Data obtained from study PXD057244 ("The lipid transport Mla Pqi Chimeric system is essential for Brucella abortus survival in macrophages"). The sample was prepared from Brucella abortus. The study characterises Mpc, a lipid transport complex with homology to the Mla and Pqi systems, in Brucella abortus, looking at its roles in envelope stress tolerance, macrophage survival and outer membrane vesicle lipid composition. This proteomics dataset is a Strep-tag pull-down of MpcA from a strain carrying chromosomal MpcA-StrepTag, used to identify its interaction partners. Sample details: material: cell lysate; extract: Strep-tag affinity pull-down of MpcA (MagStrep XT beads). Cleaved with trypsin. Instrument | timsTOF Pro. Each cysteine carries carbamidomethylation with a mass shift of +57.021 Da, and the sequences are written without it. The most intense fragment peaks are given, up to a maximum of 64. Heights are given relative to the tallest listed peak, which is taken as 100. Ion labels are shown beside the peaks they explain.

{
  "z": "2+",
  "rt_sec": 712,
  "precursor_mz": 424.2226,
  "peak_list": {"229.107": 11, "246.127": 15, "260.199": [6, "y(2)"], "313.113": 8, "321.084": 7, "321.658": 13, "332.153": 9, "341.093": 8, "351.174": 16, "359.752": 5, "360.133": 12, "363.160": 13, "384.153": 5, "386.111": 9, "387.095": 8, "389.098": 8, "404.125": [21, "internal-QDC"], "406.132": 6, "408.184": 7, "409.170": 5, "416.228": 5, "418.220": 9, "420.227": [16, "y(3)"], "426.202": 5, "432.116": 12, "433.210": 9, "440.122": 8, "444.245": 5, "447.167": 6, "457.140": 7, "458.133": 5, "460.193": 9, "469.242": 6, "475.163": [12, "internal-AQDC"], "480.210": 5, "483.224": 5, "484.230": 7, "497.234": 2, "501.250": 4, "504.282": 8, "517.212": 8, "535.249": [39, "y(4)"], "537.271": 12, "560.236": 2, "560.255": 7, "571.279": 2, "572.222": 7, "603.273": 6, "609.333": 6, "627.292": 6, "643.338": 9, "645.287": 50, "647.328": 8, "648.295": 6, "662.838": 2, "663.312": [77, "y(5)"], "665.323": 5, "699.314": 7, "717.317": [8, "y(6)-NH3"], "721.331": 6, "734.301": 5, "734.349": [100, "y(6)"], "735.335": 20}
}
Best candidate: LAQDCIK
Match confidence: 99%
Monoisotopic mass: 846.4269 Da
Share of listed intensity explained: 38%
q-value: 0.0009
Stretches of unproven order: I6-K7